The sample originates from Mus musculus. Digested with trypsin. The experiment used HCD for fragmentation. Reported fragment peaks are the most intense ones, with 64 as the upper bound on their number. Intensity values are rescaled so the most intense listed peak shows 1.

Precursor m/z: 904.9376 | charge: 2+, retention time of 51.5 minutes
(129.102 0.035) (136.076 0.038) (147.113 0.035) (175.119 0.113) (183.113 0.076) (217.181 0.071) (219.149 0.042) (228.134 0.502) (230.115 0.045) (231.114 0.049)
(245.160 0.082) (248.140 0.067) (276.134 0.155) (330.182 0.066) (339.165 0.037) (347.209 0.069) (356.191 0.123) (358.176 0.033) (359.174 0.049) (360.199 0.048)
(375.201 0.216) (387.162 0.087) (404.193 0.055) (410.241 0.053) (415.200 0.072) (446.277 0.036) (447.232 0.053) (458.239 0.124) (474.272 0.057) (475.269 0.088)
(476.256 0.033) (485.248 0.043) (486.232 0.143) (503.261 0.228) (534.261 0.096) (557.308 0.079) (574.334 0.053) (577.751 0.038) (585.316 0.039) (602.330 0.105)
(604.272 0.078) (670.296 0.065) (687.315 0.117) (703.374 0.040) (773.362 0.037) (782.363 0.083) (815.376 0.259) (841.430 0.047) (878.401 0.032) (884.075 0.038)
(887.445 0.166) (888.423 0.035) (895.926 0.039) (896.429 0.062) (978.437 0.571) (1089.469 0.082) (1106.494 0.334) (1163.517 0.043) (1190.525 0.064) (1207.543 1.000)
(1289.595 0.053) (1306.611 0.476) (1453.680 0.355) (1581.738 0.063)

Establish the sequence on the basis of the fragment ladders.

The neutral mass calculated from the precursor m/z 904.9376 and charge 2+ is 1807.861 Da.

y ions read from the C-terminal end; the starting point is water plus a proton (19.018):
y1 175.119: +156.101 = R
y3 360.199: +185.080 = possibly A + N, or G + Q
y4 447.232: +87.033 = S
y5 534.261: +87.029 = S
y6 687.315: +153.054 = H(+15.99)
y7 815.376: +128.061 = Q
y8 978.437: +163.061 = Y
y9 1106.494: +128.057 = Q
y10 1207.543: +101.049 = T
y11 1306.611: +99.068 = V
y12 1453.680: +147.069 = F
y13 1581.738: +128.058 = Q
Subtract the last y ion from the whole peptide (MH+): 227.13 = possibly A + R, or L/I + N, or Q + V

b ions read from the N-terminal end; the starting point is a proton (1.007):
b? 228.134: +227.127 = possibly A + R, or L/I + N, or Q + V
b? 356.191: +128.057 = Q
b? 503.261: +147.070 = F
b? 602.330: +99.069 = V
b? 703.374: +101.044 = T

Reading, N- to C-terminus: <gap 227.127>QFVTQYQH[+15.9949]SS<gap 185.080>R (unresolved stretches are given as masses).

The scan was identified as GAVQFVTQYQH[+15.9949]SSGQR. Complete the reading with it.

GAV weighs 227.127, for the gap of 227.127.
GQ weighs 185.080, for the gap of 185.080.
Its calculated mass is 1807.860 Da, and the precursor gives 1807.861.

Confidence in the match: 90%
What each peak is: 136.076: imm Y, 175.119: y1+, 228.134: b3+, 230.115: internal TQ, 248.140: internal QF-CO, 276.134: internal QF, 339.165: b4-NH3+, 356.191: b4+, 360.199: y3+, 375.201: internal VQF, 447.232: y4+, 474.272: internal VQFV, 475.269: a5+, 485.248: b5-H2O+, 486.232: b5-NH3+, 503.261: b5+, 534.261: y5+, 574.334: a6+, 602.330: b6+, 604.272: y10++, 670.296: y6-NH3+, 687.315: y6+, 703.374: b7+, 782.363: y13-H2O++, 815.376: y7+, 895.926: p-H2O++, 896.429: p-NH3++, 978.437: y8+, 1089.469: y9-NH3+, 1106.494: y9+, 1190.525: y10-NH3+, 1207.543: y10+, 1289.595: y11-NH3+, 1306.611: y11+, 1453.680: y12+, 1581.738: y13+